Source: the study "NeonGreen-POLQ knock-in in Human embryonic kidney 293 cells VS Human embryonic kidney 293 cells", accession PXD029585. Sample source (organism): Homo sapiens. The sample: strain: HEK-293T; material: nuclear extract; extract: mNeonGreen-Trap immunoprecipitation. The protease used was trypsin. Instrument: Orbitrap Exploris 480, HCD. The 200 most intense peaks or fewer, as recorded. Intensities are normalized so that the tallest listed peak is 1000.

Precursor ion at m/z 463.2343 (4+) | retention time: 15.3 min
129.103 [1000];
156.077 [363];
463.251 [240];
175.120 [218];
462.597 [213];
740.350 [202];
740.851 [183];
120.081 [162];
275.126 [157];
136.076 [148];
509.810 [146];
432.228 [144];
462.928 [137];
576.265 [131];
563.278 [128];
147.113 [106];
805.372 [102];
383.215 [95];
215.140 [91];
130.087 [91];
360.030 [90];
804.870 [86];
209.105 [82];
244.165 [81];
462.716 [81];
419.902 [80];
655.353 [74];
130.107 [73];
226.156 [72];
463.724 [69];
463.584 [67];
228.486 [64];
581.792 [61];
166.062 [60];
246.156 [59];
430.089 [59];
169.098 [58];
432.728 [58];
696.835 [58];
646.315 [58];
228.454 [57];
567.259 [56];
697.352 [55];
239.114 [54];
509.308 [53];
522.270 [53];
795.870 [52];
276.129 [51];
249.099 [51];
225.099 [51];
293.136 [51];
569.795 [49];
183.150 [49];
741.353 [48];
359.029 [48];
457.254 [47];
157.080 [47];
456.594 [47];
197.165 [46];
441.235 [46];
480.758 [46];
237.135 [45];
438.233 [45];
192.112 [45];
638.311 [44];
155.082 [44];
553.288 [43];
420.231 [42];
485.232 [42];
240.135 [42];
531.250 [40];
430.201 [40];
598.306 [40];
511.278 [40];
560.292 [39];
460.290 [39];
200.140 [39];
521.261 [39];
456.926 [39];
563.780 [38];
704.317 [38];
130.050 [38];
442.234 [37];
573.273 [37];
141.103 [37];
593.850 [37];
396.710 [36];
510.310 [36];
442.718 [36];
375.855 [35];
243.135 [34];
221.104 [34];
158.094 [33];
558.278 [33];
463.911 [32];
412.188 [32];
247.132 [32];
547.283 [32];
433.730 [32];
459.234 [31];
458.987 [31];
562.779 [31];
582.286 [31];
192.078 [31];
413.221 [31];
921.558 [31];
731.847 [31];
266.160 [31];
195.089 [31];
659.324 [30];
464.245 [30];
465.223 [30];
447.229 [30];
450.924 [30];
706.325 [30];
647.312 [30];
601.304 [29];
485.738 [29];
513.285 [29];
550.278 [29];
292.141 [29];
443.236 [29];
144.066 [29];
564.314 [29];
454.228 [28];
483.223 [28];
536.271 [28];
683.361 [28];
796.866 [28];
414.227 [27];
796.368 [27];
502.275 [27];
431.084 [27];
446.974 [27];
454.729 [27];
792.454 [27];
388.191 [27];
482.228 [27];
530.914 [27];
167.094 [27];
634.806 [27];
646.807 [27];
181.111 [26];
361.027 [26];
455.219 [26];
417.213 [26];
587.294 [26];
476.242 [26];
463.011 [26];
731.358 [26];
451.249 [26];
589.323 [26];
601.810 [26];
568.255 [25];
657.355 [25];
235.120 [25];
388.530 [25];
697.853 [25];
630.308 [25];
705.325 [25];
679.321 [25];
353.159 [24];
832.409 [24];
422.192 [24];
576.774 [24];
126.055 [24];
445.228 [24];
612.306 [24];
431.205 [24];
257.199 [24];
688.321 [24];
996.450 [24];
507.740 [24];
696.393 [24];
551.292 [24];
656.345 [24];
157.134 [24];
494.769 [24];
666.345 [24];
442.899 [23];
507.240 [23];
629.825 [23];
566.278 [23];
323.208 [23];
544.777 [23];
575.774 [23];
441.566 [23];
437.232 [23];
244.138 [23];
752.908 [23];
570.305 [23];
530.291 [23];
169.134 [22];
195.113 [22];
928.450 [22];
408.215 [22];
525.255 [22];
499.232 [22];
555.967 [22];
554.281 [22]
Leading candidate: KLESTESRSSFSQHAR 0.99
Modifications: none
Monoisotopic mass: 1848.9078 Da
Intensity explained: 18%
Protein: Prelamin-A/C (LMNA, P02545)
Residues: 420-435
Protein's organism: Homo sapiens
Order not shown by the fragments: K1-L2, R8-S9
Assigned peaks:
* 175.120 = y1
* 246.156 = y2
* 383.215 = y3
* 192.112 = y3^2
* 511.278 = y4
* 598.306 = y5
* 832.409 = y7
* 581.792 = y10^2
* 646.315 = y11^2
* 696.835 = y12^2
* 740.350 = y13^2
* 804.870 = y14^2
* 388.191 = b7^2
* 553.288 = b10^2
* 447.229 = b12^3
* 158.094 = y1-17
* 573.273 = y10-17^2
* 688.321 = y12-17^2
* 731.358 = y13-18^2
* 731.847 = y13-17^2
* 795.870 = y14-18^2
* 441.235 = b4-17
* 458.987 = precursor-17^4
* 120.081 = F immonium
* 459.234 = precursor-17^4 iso1
* 740.851 = y13^2 iso1
* 741.353 = y13^2 iso2
* 796.368 = y14-18^2 iso1
* 796.866 = y14-18^2 iso2
* 805.372 = y14^2 iso1